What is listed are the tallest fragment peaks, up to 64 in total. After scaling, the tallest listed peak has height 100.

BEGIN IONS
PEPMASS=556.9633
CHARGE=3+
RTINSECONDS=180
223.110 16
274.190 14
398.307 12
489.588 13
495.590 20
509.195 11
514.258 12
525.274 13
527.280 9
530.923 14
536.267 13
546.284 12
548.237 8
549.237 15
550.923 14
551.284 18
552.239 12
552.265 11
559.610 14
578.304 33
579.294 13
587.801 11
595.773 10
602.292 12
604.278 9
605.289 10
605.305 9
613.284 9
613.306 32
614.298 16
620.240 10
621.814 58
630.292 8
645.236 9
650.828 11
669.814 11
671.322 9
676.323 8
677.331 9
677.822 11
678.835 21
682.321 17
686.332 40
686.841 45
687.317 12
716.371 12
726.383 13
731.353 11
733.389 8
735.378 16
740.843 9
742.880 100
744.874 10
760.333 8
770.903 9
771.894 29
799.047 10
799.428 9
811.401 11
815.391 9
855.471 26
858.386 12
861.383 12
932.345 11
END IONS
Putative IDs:
#1 ALLESHYEEHKGKK (65%)
#2 AILESHYEEHKGKK (30%)
The sequence fits with Ile and with Leu.
Observed mass: 1667.868 Da
Fragment annotation, assuming the first: [(855.471, "y7"), (578.304, "y9++"), (621.814, "y10++"), (686.332, "y11++"), (742.880, "y12++"), (495.590, "y12+++"), (799.428, "y13++"), (605.289, "b10++"), (613.306, "y10-NH3++"), (677.331, "y11-H2O++"), (677.822, "y11-NH3++"), (551.284, "p-NH3+++")]

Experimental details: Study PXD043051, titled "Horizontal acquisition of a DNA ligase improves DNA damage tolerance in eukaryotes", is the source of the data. Organism(s): Adineta vaga. Sample details: material: whole animal soluble protein extract. Digest: trypsin. Acquired on timsTOF Pro.